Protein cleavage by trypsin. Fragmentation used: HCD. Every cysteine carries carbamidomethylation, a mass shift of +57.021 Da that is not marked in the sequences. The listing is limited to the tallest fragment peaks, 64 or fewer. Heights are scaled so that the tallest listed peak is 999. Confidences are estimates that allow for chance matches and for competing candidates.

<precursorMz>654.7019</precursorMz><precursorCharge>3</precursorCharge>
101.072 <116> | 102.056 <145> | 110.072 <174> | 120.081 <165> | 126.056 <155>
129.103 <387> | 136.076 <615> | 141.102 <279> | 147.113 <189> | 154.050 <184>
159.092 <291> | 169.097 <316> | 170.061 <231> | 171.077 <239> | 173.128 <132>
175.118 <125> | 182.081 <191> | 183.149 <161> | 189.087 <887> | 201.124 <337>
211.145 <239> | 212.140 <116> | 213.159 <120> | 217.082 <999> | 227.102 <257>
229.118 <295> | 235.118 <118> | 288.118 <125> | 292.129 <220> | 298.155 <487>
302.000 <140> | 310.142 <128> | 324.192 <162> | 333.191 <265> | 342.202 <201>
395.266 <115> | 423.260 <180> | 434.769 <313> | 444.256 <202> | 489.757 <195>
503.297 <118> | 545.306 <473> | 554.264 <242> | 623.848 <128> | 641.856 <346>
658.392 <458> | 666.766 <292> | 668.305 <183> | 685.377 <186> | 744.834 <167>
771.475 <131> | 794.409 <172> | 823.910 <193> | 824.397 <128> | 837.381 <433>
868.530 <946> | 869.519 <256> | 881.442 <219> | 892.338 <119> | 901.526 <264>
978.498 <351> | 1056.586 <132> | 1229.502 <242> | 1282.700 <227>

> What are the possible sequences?
EVLVAPAPESTPIITAPTR
Confidence: very high

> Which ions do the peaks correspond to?
102.056 a1; 175.118 y1; 201.124 a2; 229.118 b2; 324.192 b3-H2O; 342.202 b3; 423.260 b4-H2O; 434.769 y8++; 444.256 y4; 545.306 y5; 641.856 y12++; 658.392 y6; 771.475 y7; 868.530 y8; 1056.586 y10; 1282.700 y12